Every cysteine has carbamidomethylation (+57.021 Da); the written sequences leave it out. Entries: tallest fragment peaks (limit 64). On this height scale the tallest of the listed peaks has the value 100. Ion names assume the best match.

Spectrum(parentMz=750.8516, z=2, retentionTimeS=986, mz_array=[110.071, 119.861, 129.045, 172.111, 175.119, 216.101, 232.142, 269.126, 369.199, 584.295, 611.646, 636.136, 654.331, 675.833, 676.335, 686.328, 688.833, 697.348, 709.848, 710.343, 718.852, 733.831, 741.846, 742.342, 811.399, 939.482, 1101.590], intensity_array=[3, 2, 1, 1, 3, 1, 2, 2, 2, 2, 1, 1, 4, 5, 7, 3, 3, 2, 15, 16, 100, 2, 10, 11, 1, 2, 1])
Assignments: 175.12 (y1 +R); 232.14 (y2 +G); 369.20 (y3 +H); 584.30 (y5 +SQ); 939.48 (y8 +QNL); 686.33 (y11^2+ +REM[+15.9949]); 654.33 (y11-64^2+); 269.13 (b2-17); 718.85 (p-64^2+); 741.85 (p-18^2+); 742.34 (p-17^2+); 110.07 (immonium H)
Ranking:
- EREM[+15.9949]QNLSQHGR	0.99
Modifications: oxidation on M4 | Calculated mass: 1499.6899 Da | Explained intensity: 70% | Cleavages seen: 6 of 11 | Organism: Homo sapiens | Order not shown by the fragments: R2-M4, Q5-L7, S8-Q9

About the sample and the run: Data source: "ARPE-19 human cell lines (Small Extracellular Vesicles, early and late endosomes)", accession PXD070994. Species sampled: Homo sapiens. The sample: strain: ARPE-19; material: late endosomes; genotype: wild type. The digestion used trypsin. What were the spectra measured on? Q Exactive HF.